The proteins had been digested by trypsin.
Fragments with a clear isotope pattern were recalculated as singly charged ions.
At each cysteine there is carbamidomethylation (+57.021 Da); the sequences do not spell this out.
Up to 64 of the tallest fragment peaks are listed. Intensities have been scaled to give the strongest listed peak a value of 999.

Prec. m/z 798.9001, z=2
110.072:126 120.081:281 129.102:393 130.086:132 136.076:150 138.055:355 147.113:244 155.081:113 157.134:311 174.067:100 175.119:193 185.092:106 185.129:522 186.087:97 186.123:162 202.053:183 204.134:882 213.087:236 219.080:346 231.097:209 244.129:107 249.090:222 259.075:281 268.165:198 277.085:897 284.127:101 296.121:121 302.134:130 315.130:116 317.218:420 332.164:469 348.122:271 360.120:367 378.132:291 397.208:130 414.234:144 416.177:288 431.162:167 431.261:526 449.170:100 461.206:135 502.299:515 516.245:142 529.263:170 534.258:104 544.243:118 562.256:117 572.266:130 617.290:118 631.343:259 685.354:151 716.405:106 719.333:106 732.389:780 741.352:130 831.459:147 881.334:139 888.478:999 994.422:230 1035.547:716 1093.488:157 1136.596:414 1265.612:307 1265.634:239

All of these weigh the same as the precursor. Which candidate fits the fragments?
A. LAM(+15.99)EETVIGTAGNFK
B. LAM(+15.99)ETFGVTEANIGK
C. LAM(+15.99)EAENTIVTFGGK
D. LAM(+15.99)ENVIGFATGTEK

LAM(+15.99)ETFGVTEANIGK, choice B. Compare the matched b and y ions: 6 for A, 16 for B, 7 for C and 6 for D.

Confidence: very high, 99%
Fragment ions:
| m/z | ion |
|---|---|
| 147.113 | y1+ |
| 204.134 | y2+ |
| 317.218 | y3+ |
| 431.261 | y4+ |
| 502.299 | y5+ |
| 631.343 | y6+ |
| 732.389 | y7+ |
| 831.459 | y8+ |
| 888.478 | y9+ |
| 1035.547 | y10+ |
| 1136.596 | y11+ |
| 1265.634 | y12+ |
| 185.129 | b2+ |
| 332.164 | b3+ |
| 461.206 | b4+ |
| 562.256 | b5+ |
| 129.102 | y1-H2O+ |
| 130.086 | y1-NH3+ |
| 186.123 | y2-H2O+ |
| 414.234 | y4-NH3+ |
| 268.165 | b3-CH4SO+ |
| 397.208 | b4-CH4SO+ |
| 544.243 | b5-H2O+ |
| 157.134 | a2+ |
| 534.258 | a5+ |
| 186.087 | AN internal |
| 213.087 | ET-H2O internal |
| 219.080 | AM(+15.99) internal |
| 231.097 | ET internal |
| 249.090 | M(+15.99)E-CO internal |
| 259.075 | M(+15.99)E-H2O internal |
| 277.085 | M(+15.99)E internal |
| 302.134 | TEA internal |
| 315.130 | EAN internal |
| 348.122 | AM(+15.99)E internal |
| 360.120 | M(+15.99)ET-H2O internal |
| 378.132 | M(+15.99)ET internal |
| 416.177 | TEAN internal |
| 449.170 | AM(+15.99)ET internal |
| 120.081 | immonium F |